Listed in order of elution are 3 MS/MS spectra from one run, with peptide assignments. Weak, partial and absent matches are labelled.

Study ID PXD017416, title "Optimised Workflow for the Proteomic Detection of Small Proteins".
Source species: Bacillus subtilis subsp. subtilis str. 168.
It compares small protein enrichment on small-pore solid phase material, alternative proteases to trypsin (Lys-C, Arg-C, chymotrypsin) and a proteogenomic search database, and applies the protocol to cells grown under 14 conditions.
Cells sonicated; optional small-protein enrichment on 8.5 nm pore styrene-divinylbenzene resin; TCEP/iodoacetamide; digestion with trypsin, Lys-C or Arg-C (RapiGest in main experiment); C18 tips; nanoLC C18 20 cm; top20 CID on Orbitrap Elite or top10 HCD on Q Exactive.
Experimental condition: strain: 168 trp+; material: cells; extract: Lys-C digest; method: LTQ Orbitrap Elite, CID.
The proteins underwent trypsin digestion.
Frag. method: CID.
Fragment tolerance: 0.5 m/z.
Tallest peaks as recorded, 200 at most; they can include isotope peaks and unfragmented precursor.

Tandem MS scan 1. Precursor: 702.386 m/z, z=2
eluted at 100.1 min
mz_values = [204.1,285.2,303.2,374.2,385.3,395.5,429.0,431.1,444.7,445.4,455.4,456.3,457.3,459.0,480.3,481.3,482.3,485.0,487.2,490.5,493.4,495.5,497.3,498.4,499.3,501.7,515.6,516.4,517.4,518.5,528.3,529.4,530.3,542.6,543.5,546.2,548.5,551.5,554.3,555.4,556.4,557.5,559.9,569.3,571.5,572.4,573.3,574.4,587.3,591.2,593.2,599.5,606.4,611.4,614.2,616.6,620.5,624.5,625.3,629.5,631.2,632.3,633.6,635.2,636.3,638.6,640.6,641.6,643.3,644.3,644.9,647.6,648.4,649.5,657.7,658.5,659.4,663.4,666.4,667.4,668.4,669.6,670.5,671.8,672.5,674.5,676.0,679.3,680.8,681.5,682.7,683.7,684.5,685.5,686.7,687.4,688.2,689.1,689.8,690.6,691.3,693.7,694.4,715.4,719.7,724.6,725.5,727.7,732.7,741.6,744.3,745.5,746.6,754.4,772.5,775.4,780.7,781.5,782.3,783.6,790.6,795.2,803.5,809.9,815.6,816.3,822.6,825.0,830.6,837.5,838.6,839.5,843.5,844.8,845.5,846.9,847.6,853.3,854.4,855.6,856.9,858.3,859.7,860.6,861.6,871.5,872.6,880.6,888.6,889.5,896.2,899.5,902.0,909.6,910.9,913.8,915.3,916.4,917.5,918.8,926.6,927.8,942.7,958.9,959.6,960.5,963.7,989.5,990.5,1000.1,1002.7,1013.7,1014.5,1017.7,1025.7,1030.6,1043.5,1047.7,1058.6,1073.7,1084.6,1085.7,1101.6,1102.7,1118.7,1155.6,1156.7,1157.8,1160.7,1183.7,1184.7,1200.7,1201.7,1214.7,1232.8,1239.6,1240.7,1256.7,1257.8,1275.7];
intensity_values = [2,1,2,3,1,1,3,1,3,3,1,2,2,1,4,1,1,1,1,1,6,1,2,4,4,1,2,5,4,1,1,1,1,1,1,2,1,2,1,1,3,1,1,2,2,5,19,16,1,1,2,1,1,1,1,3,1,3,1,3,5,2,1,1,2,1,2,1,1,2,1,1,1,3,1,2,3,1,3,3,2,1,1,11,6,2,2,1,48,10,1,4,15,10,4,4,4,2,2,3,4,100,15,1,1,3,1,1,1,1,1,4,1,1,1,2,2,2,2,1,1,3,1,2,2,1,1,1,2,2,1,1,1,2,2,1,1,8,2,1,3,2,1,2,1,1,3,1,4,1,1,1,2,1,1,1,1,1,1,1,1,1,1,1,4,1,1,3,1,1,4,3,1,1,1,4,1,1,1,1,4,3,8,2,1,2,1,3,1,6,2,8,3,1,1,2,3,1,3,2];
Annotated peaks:
  303.2 y3+ +VGK
  445.4 y5+ +AA
  516.4 y6+ +A
  629.5 y7+ +I
  493.4 y10++ +ERA
  888.6 b7+
  959.6 b8+ +A
  1030.6 b9+ +A
  1101.6 b10+ +A
  1200.7 b11+ +V
  1257.8 b12+ +G
  498.4 y6-H2O+
  687.4 b5-NH3+
  1084.6 b10-NH3+
  1183.7 b11-NH3+
  1239.6 b12-H2O+
  1240.7 b12-NH3+
  693.7 p-H2O++
  889.5 b7+ iso1
  960.5 b8+ iso1
  1085.7 b10-NH3+ iso1
  1102.7 b10+ iso1
  1184.7 b11-NH3+ iso1
  1201.7 b11+ iso1
Plausible peptides:
#1 [Carbamyl]-VFEERAIAAAVGK (0.90)
Chemical formula: C62H102N18O19
Monoisotopic mass: 1402.7569 Da

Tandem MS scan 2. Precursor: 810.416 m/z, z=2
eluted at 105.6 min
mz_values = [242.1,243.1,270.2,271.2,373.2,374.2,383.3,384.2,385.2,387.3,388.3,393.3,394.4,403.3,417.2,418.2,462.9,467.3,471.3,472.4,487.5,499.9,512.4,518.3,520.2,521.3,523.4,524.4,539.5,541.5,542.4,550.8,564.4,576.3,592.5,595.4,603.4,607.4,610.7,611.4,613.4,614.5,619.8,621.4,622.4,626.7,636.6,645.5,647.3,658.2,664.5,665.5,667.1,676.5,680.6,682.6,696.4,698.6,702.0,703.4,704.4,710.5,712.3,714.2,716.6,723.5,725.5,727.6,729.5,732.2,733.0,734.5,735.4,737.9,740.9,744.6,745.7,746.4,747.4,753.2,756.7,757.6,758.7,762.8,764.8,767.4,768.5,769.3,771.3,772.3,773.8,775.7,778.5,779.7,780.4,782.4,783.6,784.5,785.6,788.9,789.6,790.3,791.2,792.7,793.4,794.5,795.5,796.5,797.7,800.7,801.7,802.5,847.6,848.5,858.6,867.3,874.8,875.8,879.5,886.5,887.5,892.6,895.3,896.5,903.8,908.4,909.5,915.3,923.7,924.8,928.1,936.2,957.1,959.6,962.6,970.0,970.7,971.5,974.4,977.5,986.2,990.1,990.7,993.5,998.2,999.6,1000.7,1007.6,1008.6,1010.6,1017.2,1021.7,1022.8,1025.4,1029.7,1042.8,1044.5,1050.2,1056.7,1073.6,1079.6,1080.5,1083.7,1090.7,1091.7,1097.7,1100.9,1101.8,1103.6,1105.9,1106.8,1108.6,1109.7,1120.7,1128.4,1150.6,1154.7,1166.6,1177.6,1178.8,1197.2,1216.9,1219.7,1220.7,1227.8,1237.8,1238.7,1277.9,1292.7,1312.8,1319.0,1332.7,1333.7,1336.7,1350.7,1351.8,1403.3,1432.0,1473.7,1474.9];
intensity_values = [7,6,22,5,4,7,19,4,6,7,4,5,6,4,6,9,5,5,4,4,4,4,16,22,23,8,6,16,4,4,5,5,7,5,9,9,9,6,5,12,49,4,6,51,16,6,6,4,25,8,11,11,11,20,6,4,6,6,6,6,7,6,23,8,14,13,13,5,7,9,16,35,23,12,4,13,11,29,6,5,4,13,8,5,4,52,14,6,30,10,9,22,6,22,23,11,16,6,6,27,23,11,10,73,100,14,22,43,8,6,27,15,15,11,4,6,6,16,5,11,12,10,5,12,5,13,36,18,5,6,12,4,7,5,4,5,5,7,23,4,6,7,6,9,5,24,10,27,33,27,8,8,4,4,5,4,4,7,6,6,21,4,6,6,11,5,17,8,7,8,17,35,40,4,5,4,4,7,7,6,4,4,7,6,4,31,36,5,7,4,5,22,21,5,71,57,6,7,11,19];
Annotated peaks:
  520.2 y4+
  621.4 y5+ +T
  734.5 y6+ +L
  847.6 y7+ +L
  1007.6 y8+ +C[Carbamidomethyl]
  1108.6 y9+ +T
  1237.8 y10+ +E
  1350.7 y11+ +I
  270.2 b2+ +[Carbamidomethyl]-VI
  383.3 b3+ +I
  512.4 b4+ +E
  613.4 b5+ +T
  886.5 b7+ +C[Carbamidomethyl]L
  999.6 b8+ +L
  1332.7 y11-H2O+
  595.4 b5-H2O+
  801.7 p-H2O++
  384.2 b3+ iso1
  521.3 y4+ iso1
  614.5 b5+ iso1
  622.4 y5+ iso1
  1000.7 b8+ iso1
  1351.8 y11+ iso1
Plausible peptides:
#1 [Carbamidomethyl]-VIIETC[Carbamidomethyl]LLTDEEK (0.90)
Chemical formula: C69H118N16O26S
Monoisotopic mass: 1618.8124 Da

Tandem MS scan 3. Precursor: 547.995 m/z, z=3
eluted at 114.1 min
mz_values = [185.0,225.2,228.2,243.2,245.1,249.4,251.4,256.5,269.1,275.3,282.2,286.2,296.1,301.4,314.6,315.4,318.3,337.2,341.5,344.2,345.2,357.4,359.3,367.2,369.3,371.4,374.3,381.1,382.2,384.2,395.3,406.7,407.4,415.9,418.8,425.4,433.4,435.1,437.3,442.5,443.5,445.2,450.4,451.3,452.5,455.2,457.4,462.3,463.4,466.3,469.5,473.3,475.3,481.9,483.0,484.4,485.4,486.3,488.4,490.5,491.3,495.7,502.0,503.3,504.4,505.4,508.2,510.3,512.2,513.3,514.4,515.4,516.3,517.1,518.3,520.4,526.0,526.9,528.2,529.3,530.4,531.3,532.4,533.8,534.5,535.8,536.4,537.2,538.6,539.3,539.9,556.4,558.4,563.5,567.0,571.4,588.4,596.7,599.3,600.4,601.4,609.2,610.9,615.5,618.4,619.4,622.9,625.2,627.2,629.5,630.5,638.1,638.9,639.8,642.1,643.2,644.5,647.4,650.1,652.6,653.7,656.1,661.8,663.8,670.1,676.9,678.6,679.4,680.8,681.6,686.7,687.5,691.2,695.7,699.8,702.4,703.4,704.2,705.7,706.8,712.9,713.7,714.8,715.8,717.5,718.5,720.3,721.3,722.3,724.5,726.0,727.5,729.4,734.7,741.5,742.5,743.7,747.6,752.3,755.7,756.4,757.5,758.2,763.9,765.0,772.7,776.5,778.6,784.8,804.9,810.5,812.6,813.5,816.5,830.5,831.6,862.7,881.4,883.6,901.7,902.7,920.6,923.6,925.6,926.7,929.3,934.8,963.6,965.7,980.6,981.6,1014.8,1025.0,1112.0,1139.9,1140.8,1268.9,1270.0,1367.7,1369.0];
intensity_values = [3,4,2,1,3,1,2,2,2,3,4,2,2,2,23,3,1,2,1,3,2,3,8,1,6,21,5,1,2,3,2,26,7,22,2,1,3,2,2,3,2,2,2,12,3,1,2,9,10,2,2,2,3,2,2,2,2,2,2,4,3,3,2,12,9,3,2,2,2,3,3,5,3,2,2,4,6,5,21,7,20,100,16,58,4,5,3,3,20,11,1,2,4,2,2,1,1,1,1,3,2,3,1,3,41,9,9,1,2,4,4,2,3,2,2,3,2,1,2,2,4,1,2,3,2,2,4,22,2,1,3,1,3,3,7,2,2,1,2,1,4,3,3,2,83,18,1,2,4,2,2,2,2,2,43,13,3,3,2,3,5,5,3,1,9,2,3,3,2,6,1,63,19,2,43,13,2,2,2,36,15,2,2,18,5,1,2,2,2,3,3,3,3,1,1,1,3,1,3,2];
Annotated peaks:
  275.3 y2+ +KK
  374.3 y3+ +V
  618.4 y5+ +DE
  717.5 y6+ +V
  359.3 y6++
  830.5 y7+ +I
  415.9 y7++
  901.7 y8+ +A
  451.3 y8++
  384.2 b3+ +[Carbamyl]-RLA
  531.3 b4+ +F
  314.6 b5++ +P
  741.5 b6+ +L
  812.6 b7+ +A
  925.6 b8+ +I
  463.4 b8++
  371.4 b6++ or y10+++
  406.7 b7++ or y7-H2O++
  503.3 y4+ or a4+
  532.4 b4+ iso1
  619.4 y5+ iso1
  718.5 y6+ iso1
  742.5 b6+ iso1
  813.5 b7+ iso1
  831.6 y7+ iso1
  902.7 y8+ iso1
  926.7 b8+ iso1
Plausible peptides:
#1 [Carbamyl]-RLAFPLAIVDEVKK (0.75)